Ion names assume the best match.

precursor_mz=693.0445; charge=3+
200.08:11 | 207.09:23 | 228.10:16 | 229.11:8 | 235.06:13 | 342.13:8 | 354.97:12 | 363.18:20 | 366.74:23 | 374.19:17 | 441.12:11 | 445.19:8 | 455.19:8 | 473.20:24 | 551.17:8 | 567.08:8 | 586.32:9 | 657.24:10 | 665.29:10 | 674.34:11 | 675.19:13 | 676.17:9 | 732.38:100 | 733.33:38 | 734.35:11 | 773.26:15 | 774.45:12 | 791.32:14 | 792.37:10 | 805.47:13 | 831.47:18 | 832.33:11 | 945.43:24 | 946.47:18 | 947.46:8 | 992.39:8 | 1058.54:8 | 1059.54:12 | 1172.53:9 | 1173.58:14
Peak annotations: y6 at 732.38, y6^2+ at 366.74, y7 at 831.47, y8 at 945.43, y8^2+ at 473.20, y9 at 1058.54, y10 at 1173.58, b2 at 235.06, b3 at 363.18, b7 at 791.32, b10^2+ at 567.08, y3-NH3 at 342.13, b6-H2O at 674.34, b6-NH3 at 675.19, b7-H2O at 773.26, a2 at 207.09, y6 M+1 at 733.33, b7 M+1 at 792.37, y7 M+1 at 832.33, y8 M+1 at 946.47
Peptide matches:
* AYQIDTVIN(+0.98)LNVPFEVIK (60%)
* AYQIDTVINLN(+0.98)VPFEVIK (20%)
The doubt is over which residue is modified.
Source protein: GTP:AMP phosphotransferase AK3, mitochondrial (AK3, Q9UIJ7)
Protein positions: 105-122
Organism: Homo sapiens
Precursor neutral mass: 2076.112 Da

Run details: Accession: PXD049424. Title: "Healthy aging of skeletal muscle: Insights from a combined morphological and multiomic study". Biological source: Homo sapiens. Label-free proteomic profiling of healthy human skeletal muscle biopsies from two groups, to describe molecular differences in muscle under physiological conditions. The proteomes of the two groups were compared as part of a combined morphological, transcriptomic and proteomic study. The proteins underwent trypsin digestion. Mass spectrometer Orbitrap Fusion Lumos, fragmentation HCD. Low-resolution MS/MS; allow 0.5 m/z on fragment masses.